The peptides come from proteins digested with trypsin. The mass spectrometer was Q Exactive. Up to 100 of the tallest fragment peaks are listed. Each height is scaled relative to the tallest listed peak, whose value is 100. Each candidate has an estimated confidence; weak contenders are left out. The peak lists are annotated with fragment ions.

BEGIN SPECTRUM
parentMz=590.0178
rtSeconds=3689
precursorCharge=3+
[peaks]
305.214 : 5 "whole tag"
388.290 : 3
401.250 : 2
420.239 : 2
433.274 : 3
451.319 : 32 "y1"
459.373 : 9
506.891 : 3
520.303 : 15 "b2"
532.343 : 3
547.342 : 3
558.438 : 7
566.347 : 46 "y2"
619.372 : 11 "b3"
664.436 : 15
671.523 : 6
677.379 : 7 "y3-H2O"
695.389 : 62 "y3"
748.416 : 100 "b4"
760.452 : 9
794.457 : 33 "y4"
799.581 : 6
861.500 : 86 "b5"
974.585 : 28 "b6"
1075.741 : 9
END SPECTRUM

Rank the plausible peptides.
(tmtpro)-NTVELLVEDK(tmtpro) (prob. 0.99)

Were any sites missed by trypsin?
The peptide contains none.

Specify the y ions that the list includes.
y1, y2, y3 and y4.

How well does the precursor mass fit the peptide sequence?
The calculated m/z equals 590.0164; accordingly, the error equals +2.3 ppm.